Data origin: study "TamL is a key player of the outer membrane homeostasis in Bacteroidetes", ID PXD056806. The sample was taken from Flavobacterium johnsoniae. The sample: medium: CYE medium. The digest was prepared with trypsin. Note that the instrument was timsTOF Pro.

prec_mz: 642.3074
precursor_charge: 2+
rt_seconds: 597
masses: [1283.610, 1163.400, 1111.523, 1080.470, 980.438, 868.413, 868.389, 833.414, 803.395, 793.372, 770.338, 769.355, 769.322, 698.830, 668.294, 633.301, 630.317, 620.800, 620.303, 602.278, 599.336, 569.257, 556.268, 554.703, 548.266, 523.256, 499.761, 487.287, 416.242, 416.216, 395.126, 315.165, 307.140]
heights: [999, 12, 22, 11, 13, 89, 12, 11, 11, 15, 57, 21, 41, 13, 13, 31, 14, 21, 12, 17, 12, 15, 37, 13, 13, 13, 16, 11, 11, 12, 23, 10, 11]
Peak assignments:
m/z 668.294: y6
m/z 769.322: y7 +T
m/z 868.413: y8 +V
m/z 1111.523: y10 +DK
m/z 556.268: y10^2
m/z 416.216: b4
m/z 1080.470: b10
m/z 569.257: b11^2 +G
m/z 633.301: p-H2O^2
m/z 1283.610: p
ID: TADKVTGEYN(deam)GK
Match confidence: more likely than not
Not ruled out: none
Measured neutral mass: 1282.600 Da